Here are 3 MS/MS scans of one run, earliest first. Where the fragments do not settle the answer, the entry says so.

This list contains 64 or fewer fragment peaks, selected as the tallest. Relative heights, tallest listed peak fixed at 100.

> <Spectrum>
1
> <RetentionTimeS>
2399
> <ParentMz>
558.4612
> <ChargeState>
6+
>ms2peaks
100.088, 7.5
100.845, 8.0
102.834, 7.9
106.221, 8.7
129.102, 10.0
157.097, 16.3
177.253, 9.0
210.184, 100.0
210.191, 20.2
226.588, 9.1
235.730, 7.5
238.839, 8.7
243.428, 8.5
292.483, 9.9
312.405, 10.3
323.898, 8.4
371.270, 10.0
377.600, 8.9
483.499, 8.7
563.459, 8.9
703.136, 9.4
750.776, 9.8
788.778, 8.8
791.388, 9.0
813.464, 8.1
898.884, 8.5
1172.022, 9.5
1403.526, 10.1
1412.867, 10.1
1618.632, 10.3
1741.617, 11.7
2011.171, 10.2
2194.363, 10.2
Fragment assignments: -
What it could be: no peptide assigned

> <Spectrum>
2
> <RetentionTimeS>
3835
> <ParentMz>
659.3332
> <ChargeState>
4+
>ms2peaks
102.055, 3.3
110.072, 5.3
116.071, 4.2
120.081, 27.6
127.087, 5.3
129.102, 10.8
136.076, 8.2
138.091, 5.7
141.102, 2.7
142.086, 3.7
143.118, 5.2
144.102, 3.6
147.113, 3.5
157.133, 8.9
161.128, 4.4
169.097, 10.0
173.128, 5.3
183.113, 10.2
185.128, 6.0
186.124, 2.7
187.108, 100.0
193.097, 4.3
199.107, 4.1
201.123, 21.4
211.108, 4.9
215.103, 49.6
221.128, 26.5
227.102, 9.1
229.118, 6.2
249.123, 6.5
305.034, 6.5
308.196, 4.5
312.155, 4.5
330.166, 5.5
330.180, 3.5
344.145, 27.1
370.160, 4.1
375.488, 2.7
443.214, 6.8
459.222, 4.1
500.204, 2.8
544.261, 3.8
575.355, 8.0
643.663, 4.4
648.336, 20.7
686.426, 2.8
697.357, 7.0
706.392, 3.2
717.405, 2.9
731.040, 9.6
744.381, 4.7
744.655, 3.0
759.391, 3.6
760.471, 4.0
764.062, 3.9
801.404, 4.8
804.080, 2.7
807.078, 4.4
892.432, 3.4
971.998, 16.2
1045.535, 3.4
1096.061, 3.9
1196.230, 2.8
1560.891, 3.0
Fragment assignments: -
What it could be: unassigned

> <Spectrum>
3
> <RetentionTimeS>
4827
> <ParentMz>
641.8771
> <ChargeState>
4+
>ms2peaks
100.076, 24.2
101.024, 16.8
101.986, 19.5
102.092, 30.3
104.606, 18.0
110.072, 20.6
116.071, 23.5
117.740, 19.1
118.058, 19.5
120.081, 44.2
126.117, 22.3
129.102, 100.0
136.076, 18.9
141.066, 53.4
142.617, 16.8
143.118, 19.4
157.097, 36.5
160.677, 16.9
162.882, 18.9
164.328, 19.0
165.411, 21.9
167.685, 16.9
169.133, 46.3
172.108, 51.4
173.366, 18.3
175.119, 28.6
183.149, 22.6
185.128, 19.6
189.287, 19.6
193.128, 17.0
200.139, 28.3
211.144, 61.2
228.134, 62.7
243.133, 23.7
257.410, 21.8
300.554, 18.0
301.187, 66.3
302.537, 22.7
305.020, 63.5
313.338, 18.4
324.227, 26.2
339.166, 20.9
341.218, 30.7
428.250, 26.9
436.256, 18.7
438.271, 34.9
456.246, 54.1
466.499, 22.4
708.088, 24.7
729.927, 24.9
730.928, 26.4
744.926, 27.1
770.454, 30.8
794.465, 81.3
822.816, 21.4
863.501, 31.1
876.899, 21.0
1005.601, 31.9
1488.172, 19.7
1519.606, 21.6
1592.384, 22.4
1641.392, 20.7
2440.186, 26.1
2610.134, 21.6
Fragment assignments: -
What it could be: no peptide assigned

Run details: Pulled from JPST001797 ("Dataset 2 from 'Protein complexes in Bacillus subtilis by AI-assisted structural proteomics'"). Sample source (organism): Bacillus subtilis subsp. subtilis str. 168. Whole-cell crosslinking mass spectrometry maps protein-protein interactions in Bacillus subtilis. Cells were crosslinked in suspension with the cleavable crosslinker DSSO, lysed, and this dataset covers the cell debris (insoluble) proteome, digested, enriched and fractionated by strong cation exchange and peptide size exclusion chromatography. Interactions were used to validate AlphaFold-Multimer structural models. Recorded for this sample: strain: 168; material: cell debris (insoluble fraction); treatment: in-cell crosslinking with DSSO; fraction: SCX 7, SEC 7. Digestion: trypsin. These spectra were measured on Q Exactive HF.